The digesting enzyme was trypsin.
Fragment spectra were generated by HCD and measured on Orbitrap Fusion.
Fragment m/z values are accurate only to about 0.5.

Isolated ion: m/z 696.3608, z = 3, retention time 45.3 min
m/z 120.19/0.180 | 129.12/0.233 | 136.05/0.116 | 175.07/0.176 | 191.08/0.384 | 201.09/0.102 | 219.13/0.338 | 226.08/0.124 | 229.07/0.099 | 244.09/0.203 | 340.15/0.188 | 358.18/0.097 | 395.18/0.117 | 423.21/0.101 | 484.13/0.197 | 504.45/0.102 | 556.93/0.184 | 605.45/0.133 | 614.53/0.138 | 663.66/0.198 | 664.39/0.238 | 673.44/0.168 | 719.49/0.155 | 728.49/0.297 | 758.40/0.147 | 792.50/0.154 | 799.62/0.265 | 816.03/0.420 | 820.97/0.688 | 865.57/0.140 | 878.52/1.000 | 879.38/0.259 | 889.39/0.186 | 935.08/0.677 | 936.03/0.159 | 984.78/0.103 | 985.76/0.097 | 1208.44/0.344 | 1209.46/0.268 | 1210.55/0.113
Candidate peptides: {"AFIN(+0.98)GQEVDVNRANAALQR": "98%"}
PTMs: deamidation on N4 | Formula: C88H143N29O30 | Mass error: +2.4 ppm
Peak identities:
  120.19 imm F
  175.07 y1
  191.08 a2
  201.09 b2-18
  219.13 b2
  504.45 b5
  556.93 y10^2
  605.45 y11-18^2
  614.53 y11^2
  719.49 y13-18^2
  728.49 y13^2
  820.97 y15^2
  878.52 y16^2
  935.08 y17^2